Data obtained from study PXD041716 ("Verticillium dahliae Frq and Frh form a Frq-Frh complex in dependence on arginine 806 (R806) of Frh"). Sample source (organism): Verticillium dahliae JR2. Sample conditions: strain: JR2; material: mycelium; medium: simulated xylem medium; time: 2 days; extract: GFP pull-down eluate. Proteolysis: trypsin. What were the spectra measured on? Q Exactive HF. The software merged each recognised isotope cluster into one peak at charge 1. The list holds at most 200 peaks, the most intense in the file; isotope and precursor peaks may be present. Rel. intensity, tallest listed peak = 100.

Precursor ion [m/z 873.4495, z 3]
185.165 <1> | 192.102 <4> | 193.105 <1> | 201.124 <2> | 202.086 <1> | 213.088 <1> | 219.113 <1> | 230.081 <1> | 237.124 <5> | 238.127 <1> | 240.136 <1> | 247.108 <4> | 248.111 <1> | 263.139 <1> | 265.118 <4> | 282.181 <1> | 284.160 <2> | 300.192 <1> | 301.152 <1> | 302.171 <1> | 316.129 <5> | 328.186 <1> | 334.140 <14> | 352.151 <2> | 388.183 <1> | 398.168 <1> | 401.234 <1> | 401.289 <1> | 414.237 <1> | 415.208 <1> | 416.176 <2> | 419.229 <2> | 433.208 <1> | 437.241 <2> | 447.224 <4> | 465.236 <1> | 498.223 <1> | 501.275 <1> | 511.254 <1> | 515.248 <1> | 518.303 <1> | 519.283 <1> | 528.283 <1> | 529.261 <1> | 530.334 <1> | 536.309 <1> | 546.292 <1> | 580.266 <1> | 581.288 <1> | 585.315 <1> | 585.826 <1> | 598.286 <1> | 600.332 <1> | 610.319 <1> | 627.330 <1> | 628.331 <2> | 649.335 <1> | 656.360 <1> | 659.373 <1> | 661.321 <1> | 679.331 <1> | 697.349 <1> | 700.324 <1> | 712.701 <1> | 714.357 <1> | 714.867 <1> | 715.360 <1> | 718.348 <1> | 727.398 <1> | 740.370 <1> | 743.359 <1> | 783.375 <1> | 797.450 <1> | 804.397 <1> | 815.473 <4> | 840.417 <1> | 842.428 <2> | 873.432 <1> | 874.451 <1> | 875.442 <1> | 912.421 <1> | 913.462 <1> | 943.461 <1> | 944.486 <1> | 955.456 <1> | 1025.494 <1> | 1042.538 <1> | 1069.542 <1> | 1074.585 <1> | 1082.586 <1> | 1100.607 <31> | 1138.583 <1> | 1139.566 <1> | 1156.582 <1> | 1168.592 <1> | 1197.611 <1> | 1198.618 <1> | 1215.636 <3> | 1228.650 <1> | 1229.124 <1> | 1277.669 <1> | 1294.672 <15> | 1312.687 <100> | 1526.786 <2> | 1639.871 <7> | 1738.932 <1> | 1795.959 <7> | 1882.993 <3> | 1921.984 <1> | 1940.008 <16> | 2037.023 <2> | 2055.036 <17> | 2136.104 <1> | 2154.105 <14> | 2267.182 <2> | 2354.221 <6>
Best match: YTSIVDGSGVIVDPN(deam)GLDREELLR
Certainty: 98%
Other contenders: n/a
Formula: C113H184N30O41
Error: +1.2 ppm
Cleavages seen: 18 of 23
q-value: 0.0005
Peak assignments: 201.12 [int. SI] | 213.09 [int. DP] | 237.12 [a2] | 238.13 [a2 13C] | 247.11 [b2-H2O] | 248.11 [b2-H2O 13C] | 265.12 [b2] | 282.18 [int. SIV-H2O] | 284.16 [int. TSI-H2O] | 300.19 [int. SIV] | 301.15 [int. GSGV] | 302.17 [int. TSI] | 328.19 [int. IVD] | 334.14 [b3-H2O] | 352.15 [b3] | 401.29 [y3] | 437.24 [a4] | 447.22 [b4-H2O] | 465.24 [b4] | 498.22 [int. PN(deam)GLD] | 530.33 [y4] | 546.29 [b5-H2O] | 659.37 [y5] | 661.32 [b6-H2O] | 679.33 [b6] | 714.36 [y12²⁺] | 718.35 [b7-H2O] | 815.47 [y6] | 1082.59 [y9-H2O] | 1100.61 [y9] | 1197.61 [y10-H2O] | 1198.62 [y10-H2O 13C] | 1215.64 [y10] | 1294.67 [y11-H2O] | 1312.69 [y11] | 1526.79 [y13] | 1639.87 [y14] | 1738.93 [y15] | 1795.96 [y16] | 1882.99 [y17] | 1921.98 [y18-H2O] | 1940.01 [y18] | 2037.02 [y19-H2O] | 2055.04 [y19] | 2136.10 [y20-H2O] | 2154.11 [y20] | 2267.18 [y21] | 2354.22 [y22]